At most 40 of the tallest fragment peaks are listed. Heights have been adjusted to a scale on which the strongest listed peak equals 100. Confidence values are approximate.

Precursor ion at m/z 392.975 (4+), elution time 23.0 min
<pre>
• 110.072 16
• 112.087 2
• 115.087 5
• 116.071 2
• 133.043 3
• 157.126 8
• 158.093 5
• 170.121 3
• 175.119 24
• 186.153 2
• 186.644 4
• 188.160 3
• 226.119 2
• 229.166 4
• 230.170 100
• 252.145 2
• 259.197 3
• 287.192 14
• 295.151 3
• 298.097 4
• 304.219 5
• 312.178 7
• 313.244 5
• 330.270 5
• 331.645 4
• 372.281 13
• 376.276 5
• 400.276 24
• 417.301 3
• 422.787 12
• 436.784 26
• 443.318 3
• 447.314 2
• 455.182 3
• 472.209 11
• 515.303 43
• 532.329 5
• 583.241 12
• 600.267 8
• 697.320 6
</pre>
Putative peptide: (tmt)-GIDK(tmt)PQC(cam)HR
Reliability: 99%
PTMs: a TMT 6/10/11-plex tag on the N-terminus, a TMT 6/10/11-plex tag on K4 and carbamidomethylation on C7; Molecular formula: C61[13C]8H115N19[15N]2O18S; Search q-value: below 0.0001; Protein match: Laminin subunit beta-2 (Lamb2, Q61292); Order taken from the database: none
Labelled peaks: y1 (175.12); y2 (312.18); y3 (472.21); y4 (600.27); y5 (697.32); b1 (287.19); b2 (400.28); b3 (515.30); b4(2+) (436.78); y1-NH3 (158.09); y2-NH3 (295.15); y3-NH3 (455.18); y4-NH3 (583.24); a1 (259.20); a2 (372.28); internal-PQ (226.12); internal-C(cam)H (298.10); imm H (110.07); imm R-NH3 (112.09); imm C(cam) (133.04); tag ion (230.17)

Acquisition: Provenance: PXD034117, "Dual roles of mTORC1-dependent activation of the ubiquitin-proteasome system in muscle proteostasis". The material is from Mus musculus. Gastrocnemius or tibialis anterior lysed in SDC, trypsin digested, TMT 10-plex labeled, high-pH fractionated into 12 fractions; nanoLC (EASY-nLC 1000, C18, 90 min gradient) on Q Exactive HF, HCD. Conditions of this sample: material: skeletal muscle. Protease used: trypsin. Run on Q Exactive HF.